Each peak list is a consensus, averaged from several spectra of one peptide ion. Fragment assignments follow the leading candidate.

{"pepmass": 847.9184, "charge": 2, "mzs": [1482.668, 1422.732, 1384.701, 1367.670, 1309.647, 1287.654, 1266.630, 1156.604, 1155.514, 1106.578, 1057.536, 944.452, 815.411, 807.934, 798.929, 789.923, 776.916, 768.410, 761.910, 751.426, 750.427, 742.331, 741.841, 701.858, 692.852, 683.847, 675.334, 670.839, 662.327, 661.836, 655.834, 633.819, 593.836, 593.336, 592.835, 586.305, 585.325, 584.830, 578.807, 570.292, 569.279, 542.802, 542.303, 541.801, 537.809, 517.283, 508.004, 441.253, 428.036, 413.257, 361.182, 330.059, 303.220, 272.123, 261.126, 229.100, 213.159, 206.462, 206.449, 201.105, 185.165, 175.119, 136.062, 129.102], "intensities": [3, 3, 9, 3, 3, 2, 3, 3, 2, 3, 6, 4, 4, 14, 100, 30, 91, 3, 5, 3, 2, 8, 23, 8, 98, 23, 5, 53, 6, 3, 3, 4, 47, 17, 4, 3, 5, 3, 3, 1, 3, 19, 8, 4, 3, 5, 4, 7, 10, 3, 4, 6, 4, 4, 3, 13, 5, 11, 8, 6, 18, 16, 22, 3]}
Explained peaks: y(1) +R = 175.119; y(3) +GE = 361.182; y(4) +R = 517.283; y(9) = 1155.514; y(12) +PMV = 1482.668; y(12)++ = 741.841; b(2) +LV = 213.159; b(4) +PM = 441.253; y(5)-H3PO4 = 586.305; y(7)-H3PO4 = 815.411; y(8)-H3PO4 = 944.452; y(9)-H3PO4 = 1057.536; y(10)-H3PO4 = 1156.604; y(10)-H3PO4++ = 578.807; y(11)-H3PO4 = 1287.654; y(12)-H3PO4 = 1384.701; y(12)-H3PO4++ = 692.852; b(13)-H3PO4 = 1422.732; a(2) = 185.165; a(4) = 413.257; parent-H3PO4++ = 798.929; int PMVIE = 570.292; y(12)++ isotope = 742.331
Top candidate: LVPMVIEQTS[+79.9663]RGER - favoured, 80%; or LVPMVIEQT[+79.9663]SRGER - outside chance, 15%
Same sequence; the site is what is uncertain.

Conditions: The sample under study is from Escherichia coli. Fragmentation method: HCD.